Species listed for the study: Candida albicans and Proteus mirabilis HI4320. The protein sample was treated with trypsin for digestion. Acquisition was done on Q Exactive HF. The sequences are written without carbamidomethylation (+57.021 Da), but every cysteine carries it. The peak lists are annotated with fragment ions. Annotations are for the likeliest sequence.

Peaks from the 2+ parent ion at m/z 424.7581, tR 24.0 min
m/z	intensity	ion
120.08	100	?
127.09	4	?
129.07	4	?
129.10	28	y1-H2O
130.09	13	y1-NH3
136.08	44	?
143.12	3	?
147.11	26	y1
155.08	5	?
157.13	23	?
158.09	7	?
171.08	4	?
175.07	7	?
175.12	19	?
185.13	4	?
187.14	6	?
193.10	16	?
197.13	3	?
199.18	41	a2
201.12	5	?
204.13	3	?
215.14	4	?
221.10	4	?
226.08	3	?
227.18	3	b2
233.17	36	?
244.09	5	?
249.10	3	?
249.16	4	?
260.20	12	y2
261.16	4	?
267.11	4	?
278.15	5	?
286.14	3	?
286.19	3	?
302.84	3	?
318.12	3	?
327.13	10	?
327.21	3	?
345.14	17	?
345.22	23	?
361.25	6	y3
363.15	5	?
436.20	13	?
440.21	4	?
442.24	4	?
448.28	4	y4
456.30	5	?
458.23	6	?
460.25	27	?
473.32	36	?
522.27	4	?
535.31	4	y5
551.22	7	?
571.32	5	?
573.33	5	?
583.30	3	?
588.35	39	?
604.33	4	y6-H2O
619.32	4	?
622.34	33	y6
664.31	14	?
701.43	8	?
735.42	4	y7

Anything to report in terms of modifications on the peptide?
No reportable modification.

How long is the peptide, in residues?
Length: 8 residues.

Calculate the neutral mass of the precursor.
Mass (neutral) 847.502 Da, computed as (m/z − 1.00728) × 2.

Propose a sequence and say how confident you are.
LISSSTLK (prob. 99%)

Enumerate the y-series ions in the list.
y1, y2, y3, y4, y5, y6 and y7.

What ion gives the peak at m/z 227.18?
m/z: 227.18 | Ion: b2 | Description: the first 2 residues (LI), charge 1+